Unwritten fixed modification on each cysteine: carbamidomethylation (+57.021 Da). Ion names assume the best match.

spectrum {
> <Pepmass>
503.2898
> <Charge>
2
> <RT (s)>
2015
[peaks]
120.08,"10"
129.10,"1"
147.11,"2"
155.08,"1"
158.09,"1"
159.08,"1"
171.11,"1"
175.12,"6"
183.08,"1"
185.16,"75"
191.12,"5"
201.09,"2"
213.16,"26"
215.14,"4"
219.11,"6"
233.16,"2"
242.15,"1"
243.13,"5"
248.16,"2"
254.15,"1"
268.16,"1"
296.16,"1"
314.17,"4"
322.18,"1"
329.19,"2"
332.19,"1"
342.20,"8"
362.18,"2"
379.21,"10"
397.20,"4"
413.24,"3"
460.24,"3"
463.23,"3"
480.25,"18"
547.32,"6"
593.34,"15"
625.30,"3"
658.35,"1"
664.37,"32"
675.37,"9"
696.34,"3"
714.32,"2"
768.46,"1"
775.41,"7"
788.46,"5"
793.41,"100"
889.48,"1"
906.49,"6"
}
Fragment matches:
mz,ion
120.08,imm. F
158.09,y1-NH3
159.08,internal TG
175.12,y1
183.08,internal EA-H2O
185.16,a2
201.09,internal EA
213.16,b2
215.14,internal IT
243.13,internal IE
296.16,internal IEA-H2O
314.17,internal IEA
322.18,y2
342.20,b3
362.18,y3-NH3
379.21,y3
413.24,b4
463.23,y4-NH3
480.25,y4
593.34,y5
664.37,y6
775.41,y7-H2O
793.41,y7
889.48,y8-NH3
906.49,y8
Suggested sequence: VIEAITGFR
Certainty: very high, 99%
Other contenders: none in contention
Precursor mass error: -0.4 ppm | Intensity explained: 84% | Bonds covered: 8 of 8

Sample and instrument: Enzyme used for proteolysis: trypsin. Fragment spectra were generated by HCD and measured on Orbitrap Exploris 480.